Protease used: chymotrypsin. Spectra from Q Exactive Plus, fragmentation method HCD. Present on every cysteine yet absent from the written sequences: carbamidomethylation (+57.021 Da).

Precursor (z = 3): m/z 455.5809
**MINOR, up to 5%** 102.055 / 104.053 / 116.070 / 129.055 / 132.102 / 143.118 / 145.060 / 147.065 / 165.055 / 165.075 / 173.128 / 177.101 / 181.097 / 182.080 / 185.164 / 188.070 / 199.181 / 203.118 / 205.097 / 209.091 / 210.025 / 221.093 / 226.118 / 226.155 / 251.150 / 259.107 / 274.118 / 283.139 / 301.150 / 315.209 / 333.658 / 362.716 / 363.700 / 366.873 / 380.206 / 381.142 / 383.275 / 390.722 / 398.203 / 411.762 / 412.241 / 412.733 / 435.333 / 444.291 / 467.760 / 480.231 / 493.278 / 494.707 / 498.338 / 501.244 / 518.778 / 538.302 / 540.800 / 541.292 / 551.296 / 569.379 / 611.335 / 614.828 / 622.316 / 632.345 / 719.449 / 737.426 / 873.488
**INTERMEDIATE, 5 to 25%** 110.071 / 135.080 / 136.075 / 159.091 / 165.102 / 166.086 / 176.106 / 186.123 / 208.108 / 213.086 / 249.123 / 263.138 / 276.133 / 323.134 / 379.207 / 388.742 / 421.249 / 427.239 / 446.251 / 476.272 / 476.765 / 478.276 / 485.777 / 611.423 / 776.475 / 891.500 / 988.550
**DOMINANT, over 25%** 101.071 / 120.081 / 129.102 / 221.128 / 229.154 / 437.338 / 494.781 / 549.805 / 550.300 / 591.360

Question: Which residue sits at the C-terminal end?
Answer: Phenylalanine, F.

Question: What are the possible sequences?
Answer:
  TFQPN[Deamidated]GKLVGRF | 99%

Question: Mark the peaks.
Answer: 166.086 [y1], 379.207 [y3], 478.276 [y4], 591.360 [y5], 719.449 [y6], 776.475 [y7], 388.742 [y7++], 891.500 [y8], 446.251 [y8++], 988.550 [y9], 494.781 [y9++], 632.345 [y11++], 249.123 [b2], 550.300 [y10-NH3++], 221.128 [a2], 186.123 [internal GK], 213.086 [internal PN[Deamidated]], 226.118 [internal QP], 276.133 [internal FQ], 301.150 [internal N[Deamidated]GK], 398.203 [internal PN[Deamidated]GK], 101.071 [imm. Q], 120.081 [imm. F]

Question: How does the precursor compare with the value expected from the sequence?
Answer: Calculated m/z: 455.5822; error: -2.9 ppm.

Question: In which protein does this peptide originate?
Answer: Tripartite motif-containing protein 3 (TRIM3, O75382), residues 601 to 612.

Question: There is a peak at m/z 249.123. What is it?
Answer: The peak at m/z 249.123 is b2: the first 2 residues (TF), charge 1+.

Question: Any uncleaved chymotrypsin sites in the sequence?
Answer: Cleavage did not occur after F2 and L8; the total is 2.